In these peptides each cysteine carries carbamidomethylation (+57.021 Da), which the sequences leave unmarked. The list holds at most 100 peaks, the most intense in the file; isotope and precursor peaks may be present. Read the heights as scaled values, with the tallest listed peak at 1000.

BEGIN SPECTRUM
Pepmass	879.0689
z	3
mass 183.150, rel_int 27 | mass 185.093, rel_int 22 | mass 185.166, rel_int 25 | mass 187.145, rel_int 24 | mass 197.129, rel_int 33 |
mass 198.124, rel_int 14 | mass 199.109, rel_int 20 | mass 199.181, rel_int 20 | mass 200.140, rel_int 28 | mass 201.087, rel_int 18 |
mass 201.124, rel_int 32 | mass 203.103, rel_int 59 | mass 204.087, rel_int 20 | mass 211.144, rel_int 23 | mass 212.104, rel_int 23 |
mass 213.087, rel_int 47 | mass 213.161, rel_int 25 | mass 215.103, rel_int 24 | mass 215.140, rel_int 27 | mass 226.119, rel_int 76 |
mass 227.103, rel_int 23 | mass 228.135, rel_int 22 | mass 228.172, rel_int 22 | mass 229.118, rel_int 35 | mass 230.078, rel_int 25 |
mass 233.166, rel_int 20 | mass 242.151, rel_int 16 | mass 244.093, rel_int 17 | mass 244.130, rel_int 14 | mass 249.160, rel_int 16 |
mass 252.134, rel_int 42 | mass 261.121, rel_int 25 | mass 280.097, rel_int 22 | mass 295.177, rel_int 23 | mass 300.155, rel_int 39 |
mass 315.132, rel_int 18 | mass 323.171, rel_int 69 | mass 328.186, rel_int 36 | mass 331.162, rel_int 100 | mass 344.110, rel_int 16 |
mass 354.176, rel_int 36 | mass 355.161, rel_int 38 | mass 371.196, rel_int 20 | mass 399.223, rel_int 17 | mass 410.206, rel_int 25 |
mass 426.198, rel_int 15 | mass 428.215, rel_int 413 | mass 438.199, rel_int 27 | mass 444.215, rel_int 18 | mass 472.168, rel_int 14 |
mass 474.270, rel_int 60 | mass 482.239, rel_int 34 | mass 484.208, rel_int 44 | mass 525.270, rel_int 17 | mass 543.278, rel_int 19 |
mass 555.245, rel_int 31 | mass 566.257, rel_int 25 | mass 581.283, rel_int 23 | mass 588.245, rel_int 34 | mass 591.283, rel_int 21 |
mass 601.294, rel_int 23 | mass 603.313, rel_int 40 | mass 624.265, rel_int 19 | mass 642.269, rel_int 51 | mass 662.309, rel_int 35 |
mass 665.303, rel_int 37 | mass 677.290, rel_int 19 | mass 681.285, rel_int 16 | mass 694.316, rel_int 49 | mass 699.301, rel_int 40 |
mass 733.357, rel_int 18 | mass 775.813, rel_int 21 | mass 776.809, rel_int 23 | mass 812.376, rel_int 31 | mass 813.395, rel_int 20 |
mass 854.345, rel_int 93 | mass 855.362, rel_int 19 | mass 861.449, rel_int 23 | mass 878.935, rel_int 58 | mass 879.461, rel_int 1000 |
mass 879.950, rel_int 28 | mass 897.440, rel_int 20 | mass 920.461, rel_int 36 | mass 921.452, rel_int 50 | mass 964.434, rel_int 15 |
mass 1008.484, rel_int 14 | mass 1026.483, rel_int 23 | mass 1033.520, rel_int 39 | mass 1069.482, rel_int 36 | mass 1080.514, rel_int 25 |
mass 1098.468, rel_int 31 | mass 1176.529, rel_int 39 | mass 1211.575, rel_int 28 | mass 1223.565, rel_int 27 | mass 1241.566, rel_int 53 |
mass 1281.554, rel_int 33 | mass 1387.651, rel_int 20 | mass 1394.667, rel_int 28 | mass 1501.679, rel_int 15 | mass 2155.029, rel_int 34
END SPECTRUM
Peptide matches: {"VDLAGSPEQEASGLPDPQQQCPPGAS": 0.90}
PTMs: only the fixed ones; Elemental formula: C109H171N31O43S; Calculated monoisotopic mass: 2634.1868 Da; Precursor error: -0.7 ppm; Explained intensity: 33%; Bonds covered: 12 of 25; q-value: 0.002; Protein match: G-protein-signaling modulator 1 (Gpsm1, Q6IR34); Measured neutral mass: 2634.185 Da; Residues the ladder does not order: V1-D2, G5-S6, P7-Q9, A11-G13, P15-D16, P17-Q20, P23-S26
Fragment annotation: 428.215 = y5, 331.162 = y4, 226.119 = PGA internal, 323.171 = PPGA internal, 1241.566 = b13, 642.269 = PQQQC internal, 694.316 = PDPQQQ internal, 484.208 = PEQE internal, 252.134 = PPG internal, 300.155 = DLA internal, 355.161 = PEQ internal, 354.176 = PQQ internal, 1069.482 = y10, 328.186 = b3, 482.239 = PQQQ internal, 588.245 = y6, 1281.554 = y12, 555.245 = PEQEA internal, 438.199 = PDPQ internal, 1223.565 = b13-H2O, 566.257 = PDPQQ internal, 410.206 = y5-H2O, 215.103 = b2, 1026.483 = b10, 897.440 = b9, 543.278 = b6, 399.223 = b4, 525.270 = b6-H2O, 242.151 = LAG internal

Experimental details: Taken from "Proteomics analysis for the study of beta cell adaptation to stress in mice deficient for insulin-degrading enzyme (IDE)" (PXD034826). Source organism: Mus musculus. Sample details: strain: NOD; material: pancreatic islets. Digested with trypsin. The mass spectrometer was timsTOF. Charge deconvolution was applied to those fragments whose charge was readable.